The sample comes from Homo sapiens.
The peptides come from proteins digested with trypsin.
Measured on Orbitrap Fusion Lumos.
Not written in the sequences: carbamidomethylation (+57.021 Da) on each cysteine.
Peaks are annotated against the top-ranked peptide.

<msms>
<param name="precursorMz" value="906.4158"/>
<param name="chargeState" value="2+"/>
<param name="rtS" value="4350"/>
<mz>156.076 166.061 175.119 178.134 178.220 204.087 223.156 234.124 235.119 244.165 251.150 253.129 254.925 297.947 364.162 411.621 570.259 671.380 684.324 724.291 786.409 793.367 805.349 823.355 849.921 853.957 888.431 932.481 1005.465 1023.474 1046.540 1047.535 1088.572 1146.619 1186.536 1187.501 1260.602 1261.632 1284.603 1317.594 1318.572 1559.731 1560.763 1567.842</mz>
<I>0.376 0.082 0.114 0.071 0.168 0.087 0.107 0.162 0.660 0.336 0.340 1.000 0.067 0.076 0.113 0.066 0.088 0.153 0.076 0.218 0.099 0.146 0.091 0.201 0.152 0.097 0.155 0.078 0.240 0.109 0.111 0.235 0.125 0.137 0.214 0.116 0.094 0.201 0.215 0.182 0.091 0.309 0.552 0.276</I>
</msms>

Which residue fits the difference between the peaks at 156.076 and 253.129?
Between the peaks lies a gap of 97.053, matching proline (P), for which the residue mass is 97.053.

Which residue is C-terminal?
Histidine, written H.

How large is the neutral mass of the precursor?
Mass (neutral) 1810.817 Da, computed as (m/z − 1.00728) × 2.

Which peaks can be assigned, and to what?
y2 = 253.129 | y2-H2O = 235.119 | y1 = 156.076 | b10-H2O = 1005.465 | b7 = 724.291 | b11 = 1186.536 | b8 = 823.355 | b12 = 1317.594 | y7 = 888.431 | y3-H2O = 364.162 | b10 = 1023.474 | b8-H2O = 805.349

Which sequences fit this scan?
ESDSPHAVTVYMLEPH
Confidence in the match: firm, 99%

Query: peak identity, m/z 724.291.
What appears at m/z 724.291 is b7, namely the first 7 residues (ESDSPHA), charge 1+.

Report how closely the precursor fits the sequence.
The theoretical m/z is 906.4171, which gives an error of -1.4 ppm.

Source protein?
Endoplasmic reticulum lectin 1 (ERLEC1, Q96DZ1), residues 438 to 453.